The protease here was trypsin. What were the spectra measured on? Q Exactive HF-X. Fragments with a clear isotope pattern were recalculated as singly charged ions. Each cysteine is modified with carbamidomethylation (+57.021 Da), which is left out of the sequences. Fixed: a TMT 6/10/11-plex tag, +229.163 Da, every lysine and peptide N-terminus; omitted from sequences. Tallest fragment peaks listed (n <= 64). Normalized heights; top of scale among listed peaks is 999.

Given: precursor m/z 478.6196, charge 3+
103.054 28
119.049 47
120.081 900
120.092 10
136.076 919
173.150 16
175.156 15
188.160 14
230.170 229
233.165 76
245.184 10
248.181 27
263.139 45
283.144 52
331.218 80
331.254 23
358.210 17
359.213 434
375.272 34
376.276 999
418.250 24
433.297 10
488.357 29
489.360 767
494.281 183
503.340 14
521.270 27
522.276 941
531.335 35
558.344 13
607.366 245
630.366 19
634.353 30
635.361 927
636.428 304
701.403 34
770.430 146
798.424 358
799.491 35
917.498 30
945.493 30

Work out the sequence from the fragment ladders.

Charge 3+ and m/z 478.6196 put the neutral mass of the precursor at 1432.837 Da.

y ions in order from the C-terminus, measured from water plus a proton (19.018):
y1 376.276: +357.258 = K(+229.16)
y2 489.360: +113.084 = L/I
y3 636.428: +147.068 = F
y4 799.491: +163.063 = Y
Step from the last y ion to MH+: 634.35 = a gap, left open

b series, N-terminal residue first, counted from a proton (1.007):
b1 359.213: +358.206 = E with the terminal +229.16
b2 522.276: +163.063 = Y
b3 635.361: +113.085 = L/I
b4 798.424: +163.063 = Y
b5 945.493: +147.069 = F
Going from the last b ion to the whole peptide (MH+ minus water): 470.34 = maybe K(+229.16) + L/I; order not shown

Result: EYLYFLK, 1432.837 Da (calculated). Telling L from I takes more than these masses.

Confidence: 0.99
Assigned peaks:
mz,ion
376.28,y1 +K
489.36,y2 +L
245.18,y2^2
636.43,y3 +F
799.49,y4 +Y
359.21,b1 +E
522.28,b2 +Y
635.36,b3 +L
798.42,b4 +Y
945.49,b5 +F
331.22,a1
494.28,a2
607.37,a3
770.43,a4
917.50,a5
120.08,imm. F
136.08,imm. Y
230.17,tag ion